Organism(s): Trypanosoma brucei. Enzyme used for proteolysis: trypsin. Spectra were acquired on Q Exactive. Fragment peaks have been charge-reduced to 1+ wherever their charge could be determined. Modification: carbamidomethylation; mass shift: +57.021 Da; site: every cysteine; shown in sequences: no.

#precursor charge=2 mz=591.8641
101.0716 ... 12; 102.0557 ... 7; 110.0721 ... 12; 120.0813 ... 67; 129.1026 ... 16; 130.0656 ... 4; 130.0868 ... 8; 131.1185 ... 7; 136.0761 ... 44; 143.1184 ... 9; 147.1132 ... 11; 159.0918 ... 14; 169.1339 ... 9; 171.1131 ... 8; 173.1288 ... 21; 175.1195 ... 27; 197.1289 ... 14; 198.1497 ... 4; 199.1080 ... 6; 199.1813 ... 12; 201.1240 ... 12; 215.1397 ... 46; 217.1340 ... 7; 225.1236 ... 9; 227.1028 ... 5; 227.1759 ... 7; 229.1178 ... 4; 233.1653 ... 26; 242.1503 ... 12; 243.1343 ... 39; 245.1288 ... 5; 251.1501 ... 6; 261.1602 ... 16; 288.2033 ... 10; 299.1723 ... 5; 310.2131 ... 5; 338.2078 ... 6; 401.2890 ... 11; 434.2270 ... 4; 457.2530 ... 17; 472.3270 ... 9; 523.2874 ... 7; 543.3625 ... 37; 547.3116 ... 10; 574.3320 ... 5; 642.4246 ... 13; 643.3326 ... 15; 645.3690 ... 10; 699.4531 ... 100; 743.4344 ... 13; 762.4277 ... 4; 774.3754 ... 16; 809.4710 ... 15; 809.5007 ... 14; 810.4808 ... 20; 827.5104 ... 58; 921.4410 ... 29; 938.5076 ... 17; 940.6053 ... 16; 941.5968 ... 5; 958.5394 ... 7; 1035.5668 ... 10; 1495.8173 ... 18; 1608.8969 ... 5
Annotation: 101.0716 is immonium Q, 102.0557 is a1, 143.1184 is VA-28 internal, 171.1131 is VA internal, 175.1195 is y1, 199.1813 is LL-28 internal, 215.1397 is a2, 225.1236 is b2-18, 227.1759 is LL internal, 242.1503 is LQ internal, 243.1343 is b2, 288.2033 is y2, 299.1723 is LQG internal, 338.2078 is b3-18, 401.2890 is y3, 472.3270 is y4, 523.2874 is b5-18, 543.3625 is y5, 642.4246 is y6, 699.4531 is y7, 810.4808 is y8-17, 827.5104 is y8, 940.6053 is y9
Peptide: ELLQGVAALLR
Probability: 0.99
Next best: none close
Modified residues: none; Elemental formula: C53H95N15O15; Calculated monoisotopic mass: 1181.7132 Da; Precursor error: +0.4 ppm; Share of listed intensity explained: 47%; Protein match: SEC7 domain-containing protein (Tb08.26N11.250, Q581Z8); Protein positions: 1180-1190; Organism: Trypanosoma brucei